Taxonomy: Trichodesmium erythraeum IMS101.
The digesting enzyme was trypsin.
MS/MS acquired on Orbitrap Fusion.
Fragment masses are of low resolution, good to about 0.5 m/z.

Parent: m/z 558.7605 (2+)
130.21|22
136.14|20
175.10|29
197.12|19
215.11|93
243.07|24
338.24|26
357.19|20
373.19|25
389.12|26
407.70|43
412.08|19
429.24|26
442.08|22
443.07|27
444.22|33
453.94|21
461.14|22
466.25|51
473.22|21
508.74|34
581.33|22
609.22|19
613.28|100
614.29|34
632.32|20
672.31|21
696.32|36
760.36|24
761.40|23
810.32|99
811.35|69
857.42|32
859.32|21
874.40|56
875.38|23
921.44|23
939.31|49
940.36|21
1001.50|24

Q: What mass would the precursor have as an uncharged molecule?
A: 1115.506 Da, found by subtracting 1.00728 from the m/z and multiplying the difference by 2.

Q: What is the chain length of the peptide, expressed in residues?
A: The peptide is 8 residues long.

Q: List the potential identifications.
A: LENM(ox)FQYR, confident, 99%

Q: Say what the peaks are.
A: 136.14: imm Y; 175.10: y1; 215.11: a2; 243.07: b2; 338.24: y2; 357.19: b3; 466.25: y3; 613.28: y4; 614.29: y4 iso1; 760.36: y5; 874.40: y6; 875.38: y6 iso1

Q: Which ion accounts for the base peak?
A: m/z 613.28 corresponds to y4, i.e. the last 4 residues (FQYR), charge 1+.